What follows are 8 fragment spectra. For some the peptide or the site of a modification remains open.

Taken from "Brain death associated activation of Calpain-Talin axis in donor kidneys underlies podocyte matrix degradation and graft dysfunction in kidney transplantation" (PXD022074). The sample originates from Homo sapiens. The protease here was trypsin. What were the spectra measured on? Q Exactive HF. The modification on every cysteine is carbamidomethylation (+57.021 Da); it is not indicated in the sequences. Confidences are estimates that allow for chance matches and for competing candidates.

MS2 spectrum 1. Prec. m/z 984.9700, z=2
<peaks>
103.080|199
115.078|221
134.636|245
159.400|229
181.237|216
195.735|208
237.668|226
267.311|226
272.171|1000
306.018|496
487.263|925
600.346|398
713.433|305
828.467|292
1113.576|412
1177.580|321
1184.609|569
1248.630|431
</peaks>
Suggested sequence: YDGSGQIAM(+15.99)TTN(+0.98)LLSQPR (very likely)
Peaks accounted for: y2 = 272.171, y4 = 487.263, y11 = 1248.630, y5 = 600.346, y10 = 1177.580, y6 = 713.433, y7 = 828.467

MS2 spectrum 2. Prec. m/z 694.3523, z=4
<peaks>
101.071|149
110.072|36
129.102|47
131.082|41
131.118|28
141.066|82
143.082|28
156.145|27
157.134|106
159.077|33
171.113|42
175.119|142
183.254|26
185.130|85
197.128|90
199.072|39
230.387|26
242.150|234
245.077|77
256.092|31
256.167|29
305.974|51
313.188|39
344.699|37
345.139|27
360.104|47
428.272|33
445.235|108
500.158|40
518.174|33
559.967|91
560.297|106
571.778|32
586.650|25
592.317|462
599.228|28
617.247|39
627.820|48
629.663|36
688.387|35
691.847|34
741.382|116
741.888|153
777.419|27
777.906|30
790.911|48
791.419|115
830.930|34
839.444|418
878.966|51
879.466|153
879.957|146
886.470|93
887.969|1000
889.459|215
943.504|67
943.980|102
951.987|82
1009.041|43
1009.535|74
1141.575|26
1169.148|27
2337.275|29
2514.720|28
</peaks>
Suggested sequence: GTDN(+0.98)EVAALQPPVVQLHDSNPYPRR (very likely)
Peaks accounted for: y15++ = 887.969, y15+++ = 592.317, y14++ = 839.444, LQ internal = 242.150, y7 = 889.459, y12++ iso1 = 741.888, y15-NH3++ = 879.466, Q immonium = 101.071, y1 = 175.119, y12++ = 741.382, y7++ = 445.235, AL-CO internal = 157.134, y14+++ iso1 = 560.297, y14+++ = 559.967, PV internal = 197.128, AL internal = 185.130, y16++ = 951.987, b2-H2O = 141.066, N(+0.98)E internal = 245.077, y15-H2O++ = 878.966, y10++ = 627.820, y13++ = 790.911, DN(+0.98)E internal = 360.104, VA internal = 171.113, a2 = 131.082, b5-H2O = 500.158, b6 = 617.247, ALQ internal = 313.188, y5++ = 344.699, H immonium = 110.072, y5 = 688.387, y14-NH3++ = 830.930, y11++ = 691.847, b2 = 159.077, y3 = 428.272, b5 = 518.174, b3-H2O = 256.092, AAL internal = 256.167, AA internal = 143.082, b6-H2O = 599.228

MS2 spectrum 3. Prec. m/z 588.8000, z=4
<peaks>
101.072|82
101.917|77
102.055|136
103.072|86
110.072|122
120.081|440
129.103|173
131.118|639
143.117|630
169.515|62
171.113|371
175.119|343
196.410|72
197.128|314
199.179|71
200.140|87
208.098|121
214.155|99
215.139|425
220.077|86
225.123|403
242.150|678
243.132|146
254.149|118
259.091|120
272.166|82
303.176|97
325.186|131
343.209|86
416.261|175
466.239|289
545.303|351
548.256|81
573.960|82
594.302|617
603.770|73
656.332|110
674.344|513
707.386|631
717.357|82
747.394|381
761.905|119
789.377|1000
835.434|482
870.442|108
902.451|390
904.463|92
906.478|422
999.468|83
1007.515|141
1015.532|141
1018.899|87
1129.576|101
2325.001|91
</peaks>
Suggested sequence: LQLEETDHQKNLLDEELQR as its M+1 isotope (toss-up); LQLEETDHQKN(+0.98)LLDEELQR (long shot); LQLEETDHQ(+0.98)KNLLDEELQR (long shot)
Peaks accounted for for the first candidate: y6 = 789.377, b2 = 242.150, y5 = 674.344, b2-NH3 = 225.123, y7 = 902.451, y4 = 545.303, y1 = 175.119, y3 = 416.261, y8 = 1015.532, E immonium = 102.055, H immonium = 110.072, y12++ = 761.905, y5-H2O = 656.332, y9 = 1129.576, a2 = 214.155, y2 = 303.176, Q immonium = 101.072

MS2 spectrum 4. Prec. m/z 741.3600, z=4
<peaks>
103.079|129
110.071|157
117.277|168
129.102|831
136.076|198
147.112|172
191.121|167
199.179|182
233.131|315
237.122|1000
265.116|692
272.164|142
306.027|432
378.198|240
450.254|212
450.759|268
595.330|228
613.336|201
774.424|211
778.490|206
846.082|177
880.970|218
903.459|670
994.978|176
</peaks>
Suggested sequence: TYLLDGSCM(+15.99)VEESGTLESQLEATKRK as its M+1 isotope (toss-up)
Peaks accounted for: a2 = 237.122, y1-H2O = 129.102, b2 = 265.116, y16++ = 903.459, b3 = 378.198, y10++ = 595.330, y14++ = 774.424, Y immonium = 136.076, y1 = 147.112

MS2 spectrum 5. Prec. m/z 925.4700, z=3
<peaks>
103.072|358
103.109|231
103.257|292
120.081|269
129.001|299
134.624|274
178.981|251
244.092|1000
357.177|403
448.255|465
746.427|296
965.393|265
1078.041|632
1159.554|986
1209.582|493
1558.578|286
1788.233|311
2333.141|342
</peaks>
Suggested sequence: GGELVYTDSEARDVFEKATVSAPFGK as its M+1 isotope (toss-up)
Peaks accounted for: b3 = 244.092, y21++ = 1159.554, y20++ = 1078.041, y4 = 448.255, b4 = 357.177, F immonium = 120.081

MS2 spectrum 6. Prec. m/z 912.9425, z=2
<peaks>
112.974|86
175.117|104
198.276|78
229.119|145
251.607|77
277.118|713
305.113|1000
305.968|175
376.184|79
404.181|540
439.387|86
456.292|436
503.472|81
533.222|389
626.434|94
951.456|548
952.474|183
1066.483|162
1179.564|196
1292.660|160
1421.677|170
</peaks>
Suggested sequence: (+42.01)-DFVEILDGGHEDAPLR (very likely)
Peaks accounted for: b2 = 305.113, a2 = 277.118, y9 = 951.456, b3 = 404.181, y4 = 456.292, b4 = 533.222, y11 = 1179.564, y13 = 1421.677, y10 = 1066.483, y12 = 1292.660, VE internal = 229.119, y1 = 175.117, a3 = 376.184

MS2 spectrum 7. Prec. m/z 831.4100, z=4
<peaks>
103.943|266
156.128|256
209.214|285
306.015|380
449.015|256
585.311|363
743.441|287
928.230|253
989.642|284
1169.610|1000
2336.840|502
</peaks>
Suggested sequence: GSCFWVAESEEKVVGM(+15.99)VGALPVDDPTLREK as its M+1 isotope (toss-up)
Peaks accounted for: y10 = 1169.610, y10++ = 585.311, y6 = 743.441

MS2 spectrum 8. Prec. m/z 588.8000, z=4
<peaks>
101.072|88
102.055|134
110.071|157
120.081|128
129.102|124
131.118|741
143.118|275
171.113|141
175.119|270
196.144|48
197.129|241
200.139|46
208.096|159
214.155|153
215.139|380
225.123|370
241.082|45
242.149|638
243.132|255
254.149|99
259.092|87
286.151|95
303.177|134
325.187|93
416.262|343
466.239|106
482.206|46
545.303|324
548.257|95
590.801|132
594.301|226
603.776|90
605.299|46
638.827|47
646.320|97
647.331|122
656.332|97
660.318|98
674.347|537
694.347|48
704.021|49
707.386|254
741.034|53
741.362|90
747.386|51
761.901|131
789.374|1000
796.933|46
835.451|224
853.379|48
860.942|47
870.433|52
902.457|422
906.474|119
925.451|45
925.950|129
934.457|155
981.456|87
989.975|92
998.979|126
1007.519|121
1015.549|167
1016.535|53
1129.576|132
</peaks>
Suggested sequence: LQLEETDHQKNLLDEELQR as its M+1 isotope (very likely)
Peaks accounted for: y6 = 789.374, b2 = 242.149, y5 = 674.347, y7 = 902.457, LE-CO internal = 215.139, b2-NH3 = 225.123, y3 = 416.262, y4 = 545.303, y1 = 175.119, LE internal = 243.132, y8 = 1015.549, H immonium = 110.071, y15++ = 934.457, a2 = 214.155, E immonium = 102.055, y2 = 303.177, y9 = 1129.576, y12++ = 761.901, y15-NH3++ = 925.950, y16++ = 998.979, b11-NH3++ = 660.318, y5-H2O = 656.332, y2-NH3 = 286.151, y16-H2O++ = 989.975, Q immonium = 101.072, EE internal = 259.092, y17+++ = 704.021, y14-H2O++ = 860.942, EE-H2O internal = 241.082, y15-H2O++ = 925.451